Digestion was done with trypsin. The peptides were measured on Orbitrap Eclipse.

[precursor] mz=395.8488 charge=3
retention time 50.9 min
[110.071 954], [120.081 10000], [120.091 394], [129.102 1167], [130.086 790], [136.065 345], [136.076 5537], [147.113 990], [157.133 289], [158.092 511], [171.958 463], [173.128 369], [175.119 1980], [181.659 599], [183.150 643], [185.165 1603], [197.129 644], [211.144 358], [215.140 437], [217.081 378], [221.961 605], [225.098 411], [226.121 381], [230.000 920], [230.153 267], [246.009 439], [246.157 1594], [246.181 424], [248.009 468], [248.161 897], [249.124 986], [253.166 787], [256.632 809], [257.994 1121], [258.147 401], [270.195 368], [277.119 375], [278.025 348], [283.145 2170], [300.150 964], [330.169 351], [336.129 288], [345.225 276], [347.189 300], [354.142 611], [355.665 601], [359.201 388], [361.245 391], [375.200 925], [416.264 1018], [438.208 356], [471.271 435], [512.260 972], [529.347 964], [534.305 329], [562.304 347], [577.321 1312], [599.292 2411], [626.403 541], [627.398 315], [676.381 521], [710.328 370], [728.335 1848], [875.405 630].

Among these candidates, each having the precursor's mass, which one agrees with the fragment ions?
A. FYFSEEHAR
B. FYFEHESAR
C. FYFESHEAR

Best fit: C
Matched b and y ions stand at 7 for A, 7 for B and 10 for C.

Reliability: 99%
Assigned peaks: {"Imm-H": 110.071, "Imm-F": 120.081, "Imm-Y": 136.076, "y1-17": 158.092, "y1": 175.119, "ES internal": 217.081, "SH internal": 225.098, "y2": 246.157, "FE-28 internal": 249.124, "y4^2+": 256.632, "FE internal": 277.119, "a2": 283.145, "y5^2+": 300.150, "ESH-18 internal": 336.129, "ESH internal": 354.142, "y6-18^2+": 355.665, "y3": 375.200, "y7^2+": 438.208, "y4": 512.260, "y5": 599.292, "y6-18": 710.328, "y6": 728.335, "y7": 875.405}
Another precursor seems to contribute: YPLAAVR (2+), giving y3 345.225, y4 416.264, y5 529.347, y6 626.403